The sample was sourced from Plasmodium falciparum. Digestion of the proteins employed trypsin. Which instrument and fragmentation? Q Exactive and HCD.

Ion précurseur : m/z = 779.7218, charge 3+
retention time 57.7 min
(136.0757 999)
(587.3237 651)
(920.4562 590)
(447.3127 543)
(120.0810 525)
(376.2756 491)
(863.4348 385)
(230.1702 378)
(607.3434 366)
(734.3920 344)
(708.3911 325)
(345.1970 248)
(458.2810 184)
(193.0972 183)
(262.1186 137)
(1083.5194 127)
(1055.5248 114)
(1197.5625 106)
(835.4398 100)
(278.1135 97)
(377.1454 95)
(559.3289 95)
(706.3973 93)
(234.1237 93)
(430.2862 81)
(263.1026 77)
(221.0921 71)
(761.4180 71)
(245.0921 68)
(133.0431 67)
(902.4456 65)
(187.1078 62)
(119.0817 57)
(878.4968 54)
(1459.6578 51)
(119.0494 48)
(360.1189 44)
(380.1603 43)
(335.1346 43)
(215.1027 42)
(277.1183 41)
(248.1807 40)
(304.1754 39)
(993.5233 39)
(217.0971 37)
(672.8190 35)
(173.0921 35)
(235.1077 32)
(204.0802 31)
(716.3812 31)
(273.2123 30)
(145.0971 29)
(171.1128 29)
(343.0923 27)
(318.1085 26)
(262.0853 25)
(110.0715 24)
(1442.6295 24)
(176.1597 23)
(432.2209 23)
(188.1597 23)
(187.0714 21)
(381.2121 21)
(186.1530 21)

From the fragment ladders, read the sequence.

The 3+ precursor ion, m/z 779.7218, has neutral mass 2336.144 Da.

y series | from C-terminus | start H2O + H+ (19.018):
y1 376.2756: +357.2578 = K(+229.16)
y2 447.3127: +71.0371 = A
y3 607.3434: +160.0307 = C(+57.02)
y4 708.3911: +101.0477 = T
y6 878.4968: +170.1057 = a gap, perhaps A + V, or G + L/I
y7 993.5233: +115.0265 = D
What remains between the final y ion and the whole peptide (MH+)? 1343.63 = an unread stretch

Reading from the N-terminal end, the b series starts at a proton (1.007):
b1 345.1970: +344.1897 = D with the terminal +229.16
b2 458.2810: +113.0840 = L/I
b3 587.3237: +129.0427 = E
b4 734.3920: +147.0683 = F
b5 863.4348: +129.0428 = E
b6 920.4562: +57.0214 = G
b7 1083.5194: +163.0632 = Y
b8 1197.5625: +114.0431 = N
b10 1459.6578: +262.0953 = a gap, perhaps D + F, or M + M

Between the cleavages of b 1197.5625 and y 993.5233, by the precursor mass: 147.07 = F

These steps get as far as (tmt)-DLEFEGYNFD[170.1057 Da]TC(cam)AK(tmt), leaving the gaps open. L is written for L/I.

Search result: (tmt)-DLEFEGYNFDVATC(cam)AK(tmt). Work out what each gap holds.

170.1057 = VA (calculated 170.106)
Total: 2336.140 Da calculated, 2336.144 Da from the precursor.

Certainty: secure
Peak labels:
m/z 120.08: imm(F)
m/z 133.04: imm(C(cam))
m/z 136.08: imm(Y)
m/z 145.10: int. AT-CO
m/z 171.11: int. VA
m/z 173.09: int. AT
m/z 187.07: int. EG
m/z 187.11: int. DV-CO
m/z 193.10: int. GY-CO
m/z 215.10: int. DV
m/z 221.09: int. GY
m/z 230.17: cleaved tag
m/z 234.12: int. NF-CO
m/z 235.11: int. FD-CO
m/z 262.09: int. TC(cam)
m/z 262.12: int. NF
m/z 263.10: int. FD
m/z 277.12: int. EF
m/z 278.11: int. YN
m/z 304.18: y3++
m/z 335.13: int. GYN
m/z 345.20: b1
m/z 376.28: y1
m/z 377.15: int. NFD
m/z 381.21: y5-H2O++
m/z 430.29: a2
m/z 447.31: y2
m/z 458.28: b2
m/z 559.33: a3
m/z 587.32: b3
m/z 607.34: y3
m/z 706.40: a4
m/z 708.39: y4
m/z 716.38: b4-H2O
m/z 734.39: b4
m/z 761.42: y5-H2O
m/z 835.44: a5
m/z 863.43: b5
m/z 878.50: y6
m/z 902.45: b6-H2O
m/z 920.46: b6
m/z 993.52: y7
m/z 1055.52: a7
m/z 1083.52: b7
m/z 1197.56: b8
m/z 1442.63: b10-NH3
m/z 1459.66: b10